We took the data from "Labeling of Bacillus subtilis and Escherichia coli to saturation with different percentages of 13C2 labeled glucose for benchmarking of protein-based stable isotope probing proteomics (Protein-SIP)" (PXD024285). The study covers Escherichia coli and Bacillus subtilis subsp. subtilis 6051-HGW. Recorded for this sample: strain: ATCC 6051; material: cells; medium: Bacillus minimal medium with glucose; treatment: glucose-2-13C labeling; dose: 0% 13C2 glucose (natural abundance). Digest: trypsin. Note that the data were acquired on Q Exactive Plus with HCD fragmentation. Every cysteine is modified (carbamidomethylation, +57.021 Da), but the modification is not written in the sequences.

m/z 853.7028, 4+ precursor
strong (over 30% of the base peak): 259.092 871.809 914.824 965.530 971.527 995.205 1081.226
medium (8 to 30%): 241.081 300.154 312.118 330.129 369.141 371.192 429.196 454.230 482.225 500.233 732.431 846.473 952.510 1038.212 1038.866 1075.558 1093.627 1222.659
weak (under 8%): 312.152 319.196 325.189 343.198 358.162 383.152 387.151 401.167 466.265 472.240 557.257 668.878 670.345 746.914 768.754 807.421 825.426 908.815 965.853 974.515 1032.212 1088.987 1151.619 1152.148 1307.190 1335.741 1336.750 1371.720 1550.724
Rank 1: AVEEAGIEPVDRPEIDVEKIEKGESLIFTAK
Est. probability: 99%
Mods: none
Molecular formula: C151H247N37O52
Calculated mass: 3410.7821 Da
Mass error: +0.0 ppm
Matched intensity: 83%
Backbone bonds with an ion: 16 of 30
Protein: Trigger factor (tig, P80698)
Residues: 79-109
Organism: Bacillus subtilis
Residues the ladder does not order: A1-V2, P9-D11, R12-D16, V17-E18, G23-I27, T29-K31
Ion assignments: 971.527 y(26)+++ | 871.809 y(23)+++ | 995.205 y(27)+++ | 1081.226 y(29)+++ | 914.824 y(24)+++ | 965.530 y(9)+ | 259.092 int EE | 300.154 b(3)+ | 1038.212 y(28)+++ | 330.129 int EEA | 429.196 b(4)+ | 241.081 int EE-H2O | 952.510 y(25)+++ | 846.473 y(15)++ | 500.233 b(5)+ | 312.118 int EEA-H2O | 1093.627 y(10)+ | 482.225 b(5)-H2O+ | 1222.659 y(11)+ | 732.431 y(13)++ | 371.192 int EAGI | 557.257 b(6)+ | 466.265 y(4)+ | 1336.750 y(12)+ iso1 | 1151.619 y(20)++ | 1335.741 y(12)+ | 358.162 int VEE | 1307.190 y(23)++ | 472.240 a(5)+ | 387.151 int EEAG | 1371.720 y(24)++ | 670.345 b(7)+ | 319.196 y(3)+ | 312.152 int PVD